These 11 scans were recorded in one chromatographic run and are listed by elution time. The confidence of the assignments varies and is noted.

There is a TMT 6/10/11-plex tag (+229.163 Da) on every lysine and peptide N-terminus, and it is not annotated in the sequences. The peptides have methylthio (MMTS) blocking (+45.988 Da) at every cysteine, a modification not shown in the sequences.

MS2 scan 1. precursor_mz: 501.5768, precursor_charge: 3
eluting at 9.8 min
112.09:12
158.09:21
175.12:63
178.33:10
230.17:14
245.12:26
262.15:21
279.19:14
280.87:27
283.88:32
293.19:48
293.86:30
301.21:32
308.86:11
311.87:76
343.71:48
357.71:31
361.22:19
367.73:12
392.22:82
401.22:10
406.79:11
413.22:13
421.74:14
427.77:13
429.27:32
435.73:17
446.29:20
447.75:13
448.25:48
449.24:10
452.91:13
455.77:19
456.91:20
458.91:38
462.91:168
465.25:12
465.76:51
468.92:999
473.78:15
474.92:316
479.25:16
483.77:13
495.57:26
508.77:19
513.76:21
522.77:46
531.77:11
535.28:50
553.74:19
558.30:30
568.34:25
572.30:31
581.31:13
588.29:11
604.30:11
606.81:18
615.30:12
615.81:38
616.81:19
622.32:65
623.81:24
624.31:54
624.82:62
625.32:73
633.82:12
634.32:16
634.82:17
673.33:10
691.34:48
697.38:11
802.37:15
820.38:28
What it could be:
1) AQRES(ph)SSSVSR [highly likely, 95%]
Error: -0.2 ppm | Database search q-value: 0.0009 | Protein match: Titin (Ttn, A2ASS6) | Stretches of unproven order: none
Fragment ions:
175.12 → y1
262.15 → y2
361.22 → y3
448.25 → y4
535.28 → y5
622.32 → y6
301.21 → b1
429.27 → b2
293.19 → b3++
357.71 → b4++
158.09 → y1-NH3
245.12 → y2-NH3
604.30 → y6-H2O
691.34 → y7-H3PO4
820.38 → y8-H3PO4
568.34 → b3-NH3
697.38 → b4-NH3
392.22 → b5-H3PO4++
435.73 → b6-H3PO4++
479.25 → b7-H3PO4++
522.77 → b8-H3PO4++
572.30 → b9-H3PO4++
615.81 → b10-H3PO4++
468.92 → parent-H3PO4+++
495.57 → parent-H2O+++
112.09 → immonium R-NH3
230.17 → tag ion

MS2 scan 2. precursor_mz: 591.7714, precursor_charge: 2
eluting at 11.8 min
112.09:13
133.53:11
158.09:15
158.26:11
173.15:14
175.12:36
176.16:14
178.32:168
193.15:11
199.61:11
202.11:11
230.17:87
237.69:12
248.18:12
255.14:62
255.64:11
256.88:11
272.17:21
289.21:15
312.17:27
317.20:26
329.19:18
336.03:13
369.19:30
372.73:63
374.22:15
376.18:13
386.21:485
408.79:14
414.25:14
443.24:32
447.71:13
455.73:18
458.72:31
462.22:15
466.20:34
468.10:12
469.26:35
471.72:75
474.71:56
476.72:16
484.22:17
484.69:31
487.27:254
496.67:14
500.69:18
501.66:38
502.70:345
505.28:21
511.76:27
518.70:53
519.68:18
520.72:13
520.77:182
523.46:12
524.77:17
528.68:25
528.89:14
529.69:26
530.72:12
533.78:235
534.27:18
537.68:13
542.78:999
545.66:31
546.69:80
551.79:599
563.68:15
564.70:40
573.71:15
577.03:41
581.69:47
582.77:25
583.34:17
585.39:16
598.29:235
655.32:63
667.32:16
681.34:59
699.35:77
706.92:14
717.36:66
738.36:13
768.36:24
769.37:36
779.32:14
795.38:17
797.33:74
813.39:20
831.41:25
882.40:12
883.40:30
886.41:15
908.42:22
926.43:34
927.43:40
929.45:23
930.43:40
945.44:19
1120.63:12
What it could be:
1) STS(ph)PDGGPR [highly likely, 90%]
2) ST(ph)SPDGGPR [less likely, 5%]
Same sequence; the site is what is uncertain.
Error: +0.1 ppm | Protein match: GRB10-interacting GYF protein 1 (Gigyf1, Q99MR1) | Stretches of unproven order: T2-S3, P4-D5
Fragment ions, taking the likeliest candidate:
175.12 → y1
272.17 → y2
329.19 → y3
386.21 → y4
598.29 → y6
317.20 → b1
797.33 → b5
158.09 → y1-NH3
255.14 → y2-NH3
312.17 → y3-NH3
369.19 → y4-NH3
484.22 → y5-NH3
667.32 → y7-H3PO4
768.36 → y8-H3PO4
487.27 → b3-H3PO4
699.35 → b5-H3PO4
779.32 → b5-H2O
813.39 → b7-H3PO4
289.21 → a1
542.78 → parent-H3PO4++
582.77 → parent-H2O++
112.09 → immonium R-NH3
230.17 → tag ion

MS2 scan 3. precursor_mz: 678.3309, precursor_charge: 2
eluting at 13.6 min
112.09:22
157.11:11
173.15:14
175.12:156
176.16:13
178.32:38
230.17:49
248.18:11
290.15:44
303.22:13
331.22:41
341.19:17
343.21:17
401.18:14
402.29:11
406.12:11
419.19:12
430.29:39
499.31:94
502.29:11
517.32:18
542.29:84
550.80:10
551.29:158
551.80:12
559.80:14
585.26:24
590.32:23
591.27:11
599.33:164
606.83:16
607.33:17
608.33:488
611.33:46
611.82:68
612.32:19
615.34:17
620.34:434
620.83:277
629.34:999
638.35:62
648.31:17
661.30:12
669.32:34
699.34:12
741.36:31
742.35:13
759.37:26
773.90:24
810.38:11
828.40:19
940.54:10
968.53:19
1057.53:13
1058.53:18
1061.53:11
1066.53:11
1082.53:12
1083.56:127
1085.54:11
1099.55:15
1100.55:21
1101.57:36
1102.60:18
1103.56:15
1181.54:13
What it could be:
1) TVS(ph)PSREDR [highly likely, 95%]
Error: +2.0 ppm | Protein match: Acetyl-CoA carboxylase 2 (Acacb, E9Q4Z2) | Stretches of unproven order: P4-R6
Fragment ions:
175.12 → y1
290.15 → y2
419.19 → y3
759.37 → y6
331.22 → b1
430.29 → b2
1181.54 → b8
591.27 → b8++
157.11 → y1-H2O
401.18 → y3-H2O
741.36 → y6-H2O
742.35 → y6-NH3
828.40 → y7-H3PO4
499.31 → b3-H3PO4
968.53 → b7-H3PO4
1083.56 → b8-H3PO4
542.29 → b8-H3PO4++
303.22 → a1
402.29 → a2
629.34 → parent-H3PO4++
669.32 → parent-H2O++
341.19 → PSR internal
585.26 → PSRED internal
112.09 → immonium R-NH3
230.17 → tag ion

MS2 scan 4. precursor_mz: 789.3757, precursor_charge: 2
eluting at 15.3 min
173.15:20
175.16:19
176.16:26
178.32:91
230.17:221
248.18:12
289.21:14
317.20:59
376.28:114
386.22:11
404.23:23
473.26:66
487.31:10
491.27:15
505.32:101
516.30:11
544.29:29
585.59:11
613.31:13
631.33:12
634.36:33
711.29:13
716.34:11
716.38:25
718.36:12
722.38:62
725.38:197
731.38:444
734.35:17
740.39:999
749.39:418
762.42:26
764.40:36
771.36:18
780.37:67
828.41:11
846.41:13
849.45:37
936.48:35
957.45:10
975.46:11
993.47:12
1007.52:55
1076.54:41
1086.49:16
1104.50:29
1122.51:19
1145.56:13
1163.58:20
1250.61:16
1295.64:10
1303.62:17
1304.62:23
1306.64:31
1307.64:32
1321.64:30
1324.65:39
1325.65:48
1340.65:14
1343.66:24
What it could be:
1) SSS(ph)ASSQEEK [almost certain, 98%]
Error: -1.2 ppm | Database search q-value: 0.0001 | Protein match: Tuberin (Tsc2, Q61037) | Stretches of unproven order: none
Fragment ions:
376.28 → y1
505.32 → y2
634.36 → y3
762.42 → y4
849.45 → y5
936.48 → y6
1007.52 → y7
317.20 → b1
404.23 → b2
487.31 → y2-H2O
1076.54 → y8-H3PO4
1163.58 → y9-H3PO4
386.22 → b2-H2O
473.26 → b3-H3PO4
544.29 → b4-H3PO4
631.33 → b5-H3PO4
711.29 → b5-H2O
718.36 → b6-H3PO4
846.41 → b7-H3PO4
975.46 → b8-H3PO4
1104.50 → b9-H3PO4
289.21 → a1
740.39 → parent-H3PO4++
780.37 → parent-H2O++
230.17 → tag ion

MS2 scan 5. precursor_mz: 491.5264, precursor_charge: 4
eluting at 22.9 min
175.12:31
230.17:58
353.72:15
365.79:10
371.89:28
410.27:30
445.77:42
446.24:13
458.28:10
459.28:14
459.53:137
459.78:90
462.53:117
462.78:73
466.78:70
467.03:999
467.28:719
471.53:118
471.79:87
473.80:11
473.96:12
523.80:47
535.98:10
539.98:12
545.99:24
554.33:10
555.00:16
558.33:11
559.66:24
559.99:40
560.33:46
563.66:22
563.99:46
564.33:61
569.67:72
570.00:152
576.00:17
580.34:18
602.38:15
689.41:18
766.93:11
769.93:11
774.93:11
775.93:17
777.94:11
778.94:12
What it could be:
1) SESKSS(ph)ISSKR [more likely than not, 65%]
2) SESKS(ph)SISSKR [less likely, 30%]
Same sequence; the site is what is uncertain.
Protein match: Junctophilin-1 (Jph1, Q9ET80)
Fragment ions, taking the likeliest candidate:
175.12 → y1
353.72 → y4++
410.27 → y5++
446.24 → b2
445.77 → b4++
602.38 → y3-NH3
689.41 → y4-NH3
523.80 → b6-H3PO4++
580.34 → b7-H3PO4++
467.03 → parent-H3PO4++++
230.17 → tag ion
467.28 → parent-H3PO4++++ 13C

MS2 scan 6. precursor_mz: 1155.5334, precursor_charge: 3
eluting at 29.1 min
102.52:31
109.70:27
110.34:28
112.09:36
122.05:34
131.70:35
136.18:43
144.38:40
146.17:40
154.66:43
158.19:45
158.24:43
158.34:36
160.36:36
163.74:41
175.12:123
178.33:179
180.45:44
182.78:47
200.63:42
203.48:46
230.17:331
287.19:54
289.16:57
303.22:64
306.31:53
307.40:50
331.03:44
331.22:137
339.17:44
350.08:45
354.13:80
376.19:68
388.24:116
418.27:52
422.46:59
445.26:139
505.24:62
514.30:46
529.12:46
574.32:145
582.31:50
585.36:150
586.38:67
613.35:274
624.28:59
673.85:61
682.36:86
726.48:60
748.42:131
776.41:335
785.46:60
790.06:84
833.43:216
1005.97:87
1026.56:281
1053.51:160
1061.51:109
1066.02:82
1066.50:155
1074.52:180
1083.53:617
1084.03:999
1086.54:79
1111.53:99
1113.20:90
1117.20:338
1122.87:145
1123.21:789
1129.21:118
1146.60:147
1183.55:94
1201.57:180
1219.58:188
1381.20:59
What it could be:
1) TGGPAYGPSSDPS(ph)TASETESEKREESNR [less likely, 20%]
2) TGGPAYGPS(ph)SDPSTASETESEKREESNR [less likely, 15%]
3) TGGPAYGPSSDPSTAS(ph)ETESEKREESNR [less likely, 15%]
4) TGGPAYGPSS(ph)DPSTASETESEKREESNR [less likely, 15%]
Same sequence; the site is what is uncertain.
Fragment ions, taking the likeliest candidate:
175.12 → y1
289.16 → y2
376.19 → y3
505.24 → y4
574.32 → y7++
682.36 → y9++
331.22 → b1
388.24 → b2
445.26 → b3
613.35 → b5
776.41 → b6
833.43 → b7
1219.58 → b11
673.85 → y9-NH3++
1074.52 → y17-H3PO4++
1086.54 → b10-H2O
1201.57 → b11-H2O
303.22 → a1
585.36 → a5
748.42 → a6
1122.87 → parent-H3PO4+++
112.09 → immonium R-NH3
230.17 → tag ion

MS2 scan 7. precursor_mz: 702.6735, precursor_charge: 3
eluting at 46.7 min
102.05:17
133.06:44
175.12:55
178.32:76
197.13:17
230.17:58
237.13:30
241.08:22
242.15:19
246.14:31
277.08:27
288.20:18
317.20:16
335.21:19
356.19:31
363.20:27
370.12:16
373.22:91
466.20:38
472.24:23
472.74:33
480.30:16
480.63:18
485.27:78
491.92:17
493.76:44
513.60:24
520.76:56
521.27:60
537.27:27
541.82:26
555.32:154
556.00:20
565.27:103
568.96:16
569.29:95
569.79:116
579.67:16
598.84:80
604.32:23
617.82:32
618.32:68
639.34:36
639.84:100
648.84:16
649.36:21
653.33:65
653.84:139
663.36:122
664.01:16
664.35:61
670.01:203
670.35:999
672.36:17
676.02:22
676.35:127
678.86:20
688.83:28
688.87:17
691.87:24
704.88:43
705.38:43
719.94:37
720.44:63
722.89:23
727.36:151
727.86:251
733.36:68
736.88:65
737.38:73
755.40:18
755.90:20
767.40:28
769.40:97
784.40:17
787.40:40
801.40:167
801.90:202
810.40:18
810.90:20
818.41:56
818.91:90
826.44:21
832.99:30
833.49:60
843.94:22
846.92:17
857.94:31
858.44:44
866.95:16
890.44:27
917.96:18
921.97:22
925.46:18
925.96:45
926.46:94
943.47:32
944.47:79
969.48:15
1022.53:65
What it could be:
1) SCVPAPRPSAPDLS(ph)PTR [almost certain, 99%]
Error: -0.7 ppm | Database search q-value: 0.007 | Stretches of unproven order: P4-A5, P6-R7, P8-D12, L13-S14, P15-T16
Fragment ions:
175.12 → y1
373.22 → y3
317.20 → b1
466.20 → b2
565.27 → b3
733.36 → b5
493.76 → b7++
727.36 → b12++
356.19 → y3-NH3
555.32 → y5-H3PO4
670.35 → y6-H3PO4
767.40 → y7-H3PO4
1022.53 → y10-H3PO4
969.48 → b7-NH3
818.41 → b14-H3PO4++
537.27 → a3
670.01 → parent-H3PO4+++
230.17 → tag ion
727.86 → b12++ 13C
818.91 → b14-H3PO4++ 13C

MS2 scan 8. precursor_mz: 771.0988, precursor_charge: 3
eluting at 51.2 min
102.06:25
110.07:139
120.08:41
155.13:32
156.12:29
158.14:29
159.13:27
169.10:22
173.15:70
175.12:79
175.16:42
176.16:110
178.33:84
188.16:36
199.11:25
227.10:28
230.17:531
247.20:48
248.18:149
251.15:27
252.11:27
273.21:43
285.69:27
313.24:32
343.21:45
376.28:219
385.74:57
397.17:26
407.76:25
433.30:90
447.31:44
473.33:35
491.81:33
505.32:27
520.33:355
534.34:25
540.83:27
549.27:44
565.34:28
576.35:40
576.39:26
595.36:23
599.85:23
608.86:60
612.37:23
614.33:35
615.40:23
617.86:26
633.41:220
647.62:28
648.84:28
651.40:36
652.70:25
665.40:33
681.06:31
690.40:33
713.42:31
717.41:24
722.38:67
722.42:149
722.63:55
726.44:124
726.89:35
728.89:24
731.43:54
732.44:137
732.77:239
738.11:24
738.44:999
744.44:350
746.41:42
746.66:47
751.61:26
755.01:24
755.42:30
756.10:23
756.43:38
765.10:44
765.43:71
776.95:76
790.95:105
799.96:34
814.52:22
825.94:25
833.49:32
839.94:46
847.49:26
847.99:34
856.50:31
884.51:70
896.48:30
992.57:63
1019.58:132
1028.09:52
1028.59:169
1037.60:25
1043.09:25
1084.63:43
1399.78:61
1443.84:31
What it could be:
1) S(ph)ASKPAFSINHLSGK [highly likely, 90%]
2) SAS(ph)KPAFSINHLSGK [less likely, 5%]
Same sequence; the site is what is uncertain.
Error: +1.7 ppm | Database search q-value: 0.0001 | Protein match: SUN domain-containing protein 1 (Sun1, Q9D666) | Stretches of unproven order: A2-K4, P5-F7, S8-I9
Fragment ions, taking the likeliest candidate:
376.28 → y1
433.30 → y2
520.33 → y3
633.41 → y4
385.74 → y5++
884.51 → y6
1084.63 → y8
1399.78 → y11
397.17 → b1
614.33 → b7++
839.94 → b11++
896.48 → b12++
615.40 → y4-H2O
814.52 → b4-H3PO4
407.76 → b4-H3PO4++
491.81 → b6-H3PO4++
565.34 → b7-H3PO4++
608.86 → b8-H3PO4++
648.84 → b8-H2O++
665.40 → b9-H3PO4++
1443.84 → b10-H3PO4
722.42 → b10-H3PO4++
790.95 → b11-H3PO4++
847.49 → b12-H3PO4++
738.44 → parent-H3PO4+++
765.10 → parent-H2O+++
765.43 → parent-NH3+++
169.10 → PA internal
251.15 → HL internal
252.11 → NH internal
110.07 → immonium H
120.08 → immonium F
230.17 → tag ion
847.99 → b12-H3PO4++ 13C

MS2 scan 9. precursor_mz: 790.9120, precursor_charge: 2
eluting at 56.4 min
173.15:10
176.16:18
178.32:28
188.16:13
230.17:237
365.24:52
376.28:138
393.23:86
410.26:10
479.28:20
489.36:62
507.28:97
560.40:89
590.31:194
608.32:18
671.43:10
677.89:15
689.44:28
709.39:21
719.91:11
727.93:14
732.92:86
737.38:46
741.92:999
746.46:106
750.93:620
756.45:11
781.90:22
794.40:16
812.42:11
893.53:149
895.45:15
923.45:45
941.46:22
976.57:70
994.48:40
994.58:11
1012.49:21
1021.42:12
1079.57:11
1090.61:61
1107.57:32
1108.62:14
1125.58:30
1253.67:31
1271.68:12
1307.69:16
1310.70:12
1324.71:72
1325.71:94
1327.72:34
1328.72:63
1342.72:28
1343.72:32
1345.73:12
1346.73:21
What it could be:
1) YNT(ph)FGEALK [almost certain, 99%]
Error: +2.6 ppm | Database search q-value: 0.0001 | Protein match: Carbonic anhydrase 3 (Ca3, P16015) | Stretches of unproven order: none
Fragment ions:
376.28 → y1
489.36 → y2
560.40 → y3
689.44 → y4
746.46 → y5
893.53 → y6
393.23 → b1
507.28 → b2
1021.42 → b6
671.43 → y4-H2O
976.57 → y7-H3PO4
1090.61 → y8-H3PO4
590.31 → b3-H3PO4
737.38 → b4-H3PO4
794.40 → b5-H3PO4
923.45 → b6-H3PO4
994.48 → b7-H3PO4
1107.57 → b8-H3PO4
365.24 → a1
479.28 → a2
741.92 → parent-H3PO4++
781.90 → parent-H2O++
230.17 → tag ion

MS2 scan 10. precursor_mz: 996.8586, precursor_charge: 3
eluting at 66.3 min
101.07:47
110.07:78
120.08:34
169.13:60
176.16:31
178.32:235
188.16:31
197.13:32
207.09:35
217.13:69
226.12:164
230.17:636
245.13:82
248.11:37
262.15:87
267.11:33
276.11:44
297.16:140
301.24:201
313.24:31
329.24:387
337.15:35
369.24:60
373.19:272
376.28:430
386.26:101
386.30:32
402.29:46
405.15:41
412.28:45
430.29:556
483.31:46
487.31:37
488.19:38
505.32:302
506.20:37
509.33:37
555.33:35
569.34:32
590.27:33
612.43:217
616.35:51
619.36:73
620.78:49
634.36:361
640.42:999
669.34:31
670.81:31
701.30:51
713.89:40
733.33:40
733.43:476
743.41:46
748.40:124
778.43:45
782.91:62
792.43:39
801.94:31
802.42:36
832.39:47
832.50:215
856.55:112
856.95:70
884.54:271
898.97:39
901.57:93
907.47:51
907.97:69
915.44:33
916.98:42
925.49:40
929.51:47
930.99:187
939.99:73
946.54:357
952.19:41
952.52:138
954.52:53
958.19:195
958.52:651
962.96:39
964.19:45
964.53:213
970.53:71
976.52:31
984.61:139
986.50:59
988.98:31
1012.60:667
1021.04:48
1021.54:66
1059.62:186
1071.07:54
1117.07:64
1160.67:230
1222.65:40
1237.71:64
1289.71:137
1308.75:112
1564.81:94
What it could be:
1) VTPLPFQPQASS(ph)HETLNVVEEK [more likely than not, 80%]
2) VTPLPFQPQAS(ph)SHETLNVVEEK [less likely, 20%]
Same sequence; the site is what is uncertain.
Protein match: Band 4.1-like protein 2 (Epb41l2, O70318)
Fragment ions, taking the likeliest candidate:
376.28 → y1
505.32 → y2
634.36 → y3
733.43 → y4
832.50 → y5
946.54 → y6
1059.62 → y7
1160.67 → y8
1289.71 → y9
713.89 → y10++
988.98 → y15++
329.24 → b1
430.29 → b2
640.42 → b4
884.54 → b6
1012.60 → b7
1237.71 → b9
1308.75 → b10
487.31 → y2-H2O
616.35 → y3-H2O
929.51 → y6-NH3
748.40 → y11-H3PO4++
832.39 → y12-NH3++
939.99 → y15-H3PO4++
412.28 → b2-H2O
509.33 → b3-H2O
301.24 → a1
402.29 → a2
612.43 → a4
856.55 → a6
984.61 → a7
964.19 → parent-H3PO4+++
217.13 → PF-CO internal
226.12 → QP internal
245.13 → PF internal
267.11 → HE internal
297.16 → PQA internal
373.19 → PFQ internal
669.34 → PFQPQA internal
101.07 → immonium Q
110.07 → immonium H
120.08 → immonium F
230.17 → tag ion

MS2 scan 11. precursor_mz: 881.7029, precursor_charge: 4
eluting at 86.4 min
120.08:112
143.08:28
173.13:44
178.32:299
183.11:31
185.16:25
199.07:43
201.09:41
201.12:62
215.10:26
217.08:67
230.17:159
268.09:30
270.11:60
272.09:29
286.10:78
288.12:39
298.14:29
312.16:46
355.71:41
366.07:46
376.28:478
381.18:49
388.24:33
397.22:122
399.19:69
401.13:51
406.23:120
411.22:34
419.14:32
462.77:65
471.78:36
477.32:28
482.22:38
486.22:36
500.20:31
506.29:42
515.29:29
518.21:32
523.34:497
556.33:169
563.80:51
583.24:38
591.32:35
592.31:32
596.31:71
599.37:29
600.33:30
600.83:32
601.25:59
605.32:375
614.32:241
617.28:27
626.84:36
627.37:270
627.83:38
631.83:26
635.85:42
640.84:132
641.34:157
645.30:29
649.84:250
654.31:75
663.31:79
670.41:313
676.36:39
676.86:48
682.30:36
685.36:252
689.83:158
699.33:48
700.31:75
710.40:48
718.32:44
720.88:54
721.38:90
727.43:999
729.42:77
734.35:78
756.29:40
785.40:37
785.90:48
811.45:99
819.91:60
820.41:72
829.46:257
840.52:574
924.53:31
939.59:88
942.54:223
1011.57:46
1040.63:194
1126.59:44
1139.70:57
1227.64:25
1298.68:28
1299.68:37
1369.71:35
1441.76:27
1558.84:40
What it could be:
1) TGPAATTLS(ph)DTAAAESLVDSSEVTVIGFFK [highly likely, 85%]
2) TGPAAT(ph)TLSDTAAAESLVDSSEVTVIGFFK [less likely, 10%]
Same sequence; the site is what is uncertain.
Error: +1.0 ppm | Protein match: Protein disulfide-isomerase (P4hb, P09103) | Stretches of unproven order: T1-G2, P3-A4, S9-E22
Fragment ions, taking the likeliest candidate:
376.28 → y1
523.34 → y2
670.41 → y3
727.43 → y4
840.52 → y5
939.59 → y6
1040.63 → y7
1139.70 → y8
388.24 → b2
556.33 → b4
627.37 → b5
829.46 → b7
942.54 → b8
355.71 → y4-NH3++
710.40 → b6-H2O
811.45 → b7-H2O
924.53 → b8-H2O
1011.57 → b9-H3PO4
1126.59 → b10-H3PO4
1227.64 → b11-H3PO4
1298.68 → b12-H3PO4
1369.71 → b13-H3PO4
599.37 → a5
143.08 → AA internal
173.13 → SL-CO internal
183.11 → SL-H2O internal
199.07 → DT-H2O internal
201.09 → AE internal
201.12 → SL internal
215.10 → VD internal
217.08 → DT internal
270.11 → DTA-H2O internal
288.12 → DTA internal
419.14 → DSSE internal
120.08 → immonium F
230.17 → tag ion
1299.68 → b12-H3PO4 13C

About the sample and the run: Source organism: Mus musculus. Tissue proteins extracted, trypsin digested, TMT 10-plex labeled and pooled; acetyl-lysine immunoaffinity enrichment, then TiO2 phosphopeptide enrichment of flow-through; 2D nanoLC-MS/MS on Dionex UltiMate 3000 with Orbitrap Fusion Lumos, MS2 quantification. Sample conditions: strain: C57BL/6J; material: quadriceps muscle; extract: TiO2 phosphopeptide enrichment (acetyl-lysine flow-through); sex: male; mixed groups: young, aged, aged + Corylin, pooled reference. The proteins had been digested by trypsin. Spectra from Orbitrap Fusion Lumos.